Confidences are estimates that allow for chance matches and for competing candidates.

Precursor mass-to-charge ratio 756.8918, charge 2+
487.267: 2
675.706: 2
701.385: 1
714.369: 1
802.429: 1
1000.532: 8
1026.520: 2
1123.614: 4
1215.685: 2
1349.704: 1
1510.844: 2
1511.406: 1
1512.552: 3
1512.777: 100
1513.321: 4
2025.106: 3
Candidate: YPEPK[hydroxyisobutyryl]VPEPGWK 25% / YPEPKVPEPGWK[hydroxyisobutyryl] 5%
Observed mass: 1511.769 Da
Fragment ions (first sequence): 1512.777: precursor, 1123.614: y9, 487.267: y4, 1026.520: b8, 1349.704: y11

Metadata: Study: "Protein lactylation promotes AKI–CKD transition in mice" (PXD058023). Organism(s): Mus musculus. Sample conditions: material: kidney. Digest: trypsin. Spectra were acquired on timsTOF Pro. The peak lists were processed by MaxQuant, which moves fragments of known charge to their 1+ m/z.